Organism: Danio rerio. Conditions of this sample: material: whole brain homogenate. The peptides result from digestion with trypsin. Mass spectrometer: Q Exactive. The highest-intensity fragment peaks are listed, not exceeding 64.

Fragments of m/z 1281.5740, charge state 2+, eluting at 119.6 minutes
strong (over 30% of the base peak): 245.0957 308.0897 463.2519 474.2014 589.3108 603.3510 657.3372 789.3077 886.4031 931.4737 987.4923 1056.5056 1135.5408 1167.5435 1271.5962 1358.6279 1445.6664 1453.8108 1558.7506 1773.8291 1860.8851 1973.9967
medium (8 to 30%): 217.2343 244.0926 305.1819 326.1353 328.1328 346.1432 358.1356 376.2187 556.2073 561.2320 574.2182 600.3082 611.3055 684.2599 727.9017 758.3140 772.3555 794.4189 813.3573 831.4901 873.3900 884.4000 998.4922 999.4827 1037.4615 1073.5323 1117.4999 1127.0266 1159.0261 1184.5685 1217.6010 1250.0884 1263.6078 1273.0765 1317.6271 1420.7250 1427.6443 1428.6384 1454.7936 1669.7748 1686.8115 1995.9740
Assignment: (ac)-ADPM(ox)TQSSQISSSQGLNDGHSAASK [0.99]
Modified residues: acetylation on the N-terminus and oxidation on M4
Chemical formula: C101H164N32O44S
Explained intensity: 60%
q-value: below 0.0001
Protein: Reticulon (rtn3, A0A8M9PNQ3)
Organism: Danio rerio
Precursor neutral mass: 2561.133 Da
Stretches of unproven order: A1-D2, M4-T5, A23-K25
Ion assignments:
305.1819 → y3
376.2187 → y4
463.2519 → y5
600.3082 → y6
657.3372 → y7
772.3555 → y8
886.4031 → y9
999.4827 → y10
1056.5056 → y11
1184.5685 → y12
1271.5962 → y13
1358.6279 → y14
1445.6664 → y15
1558.7506 → y16
1686.8115 → y17
1773.8291 → y18
1860.8851 → y19
1167.5435 → y23^2
326.1353 → b3
574.2182 → b5
789.3077 → b7
1117.4999 → b10
1427.6443 → y15-18
1428.6384 → y15-17
1669.7748 → y17-17
1135.5408 → y23-64^2
1159.0261 → y23-17^2
556.2073 → b5-18
684.2599 → b6-18
1273.0765 → prec-17^2
245.0957 → int PM(ox)
328.1328 → int PM(ox)T-18
346.1432 → int PM(ox)T
474.2014 → int PM(ox)TQ
561.2320 → int PM(ox)TQS